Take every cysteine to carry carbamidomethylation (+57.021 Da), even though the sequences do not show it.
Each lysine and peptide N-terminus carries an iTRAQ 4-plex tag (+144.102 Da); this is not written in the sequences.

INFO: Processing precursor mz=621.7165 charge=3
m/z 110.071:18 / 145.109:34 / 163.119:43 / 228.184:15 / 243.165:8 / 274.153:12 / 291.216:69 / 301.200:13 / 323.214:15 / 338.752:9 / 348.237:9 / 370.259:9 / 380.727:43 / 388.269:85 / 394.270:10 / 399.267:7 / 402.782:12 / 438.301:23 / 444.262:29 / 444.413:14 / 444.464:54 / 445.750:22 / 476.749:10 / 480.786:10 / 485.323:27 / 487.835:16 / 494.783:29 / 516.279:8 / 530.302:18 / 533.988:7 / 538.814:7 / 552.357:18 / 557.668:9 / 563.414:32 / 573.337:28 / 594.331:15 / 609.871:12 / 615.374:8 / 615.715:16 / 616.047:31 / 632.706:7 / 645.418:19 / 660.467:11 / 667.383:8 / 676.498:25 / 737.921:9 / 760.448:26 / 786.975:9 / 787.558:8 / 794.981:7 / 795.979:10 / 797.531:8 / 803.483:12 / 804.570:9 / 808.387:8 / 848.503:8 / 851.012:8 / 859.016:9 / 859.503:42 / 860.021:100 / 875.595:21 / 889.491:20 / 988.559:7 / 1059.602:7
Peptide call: LKDDEVAQLKK [near certain, 99%]
Modifications: only the fixed ones | Calculated monoisotopic mass: 1862.1324 Da | Observed mass: 1862.128 Da
Marked peaks:
m/z 110.071:18 unassigned / 145.109:34 cleaved tag / 163.119:43 unassigned / 228.184:15 unassigned / 243.165:8 unassigned / 274.153:12 unassigned / 291.216:69 y1 / 301.200:13 unassigned / 323.214:15 b3^2+ / 338.752:9 y3^2+ / 348.237:9 unassigned / 370.259:9 unassigned / 380.727:43 b4^2+ / 388.269:85 unassigned / 394.270:10 y4-NH3^2+ / 399.267:7 unassigned / 402.782:12 y4^2+ / 438.301:23 y5^2+ / 444.262:29 unassigned / 444.413:14 unassigned / 444.464:54 unassigned / 445.750:22 unassigned / 476.749:10 unassigned / 480.786:10 unassigned / 485.323:27 unassigned / 487.835:16 y6^2+ / 494.783:29 b6^2+ / 516.279:8 unassigned / 530.302:18 b7^2+ / 533.988:7 unassigned / 538.814:7 unassigned / 552.357:18 y7^2+ / 557.668:9 unassigned / 563.414:32 y2 / 573.337:28 unassigned / 594.331:15 b8^2+ / 609.871:12 y8^2+ / 615.374:8 unassigned / 615.715:16 parent-H2O^3+ / 616.047:31 parent-NH3^3+ / 632.706:7 unassigned / 645.418:19 b3 / 660.467:11 unassigned / 667.383:8 y9^2+ / 676.498:25 y3 / 737.921:9 unassigned / 760.448:26 b4 / 786.975:9 b10^2+ / 787.558:8 unassigned / 794.981:7 unassigned / 795.979:10 unassigned / 797.531:8 unassigned / 803.483:12 y10^2+ / 804.570:9 unassigned / 808.387:8 unassigned / 848.503:8 unassigned / 851.012:8 unassigned / 859.016:9 unassigned / 859.503:42 unassigned / 860.021:100 unassigned / 875.595:21 y5 / 889.491:20 b5 / 988.559:7 b6 / 1059.602:7 b7

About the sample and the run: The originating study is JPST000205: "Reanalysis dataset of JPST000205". This sample is of Homo sapiens origin. Recorded for this sample: strain: HCT116; material: cells; health: colorectal cancer; itraq mix: metastatic clone (116, 117) vs non-metastatic parent clone (114, 115). Proteolysis: trypsin. MS/MS acquired on LTQ Orbitrap Velos.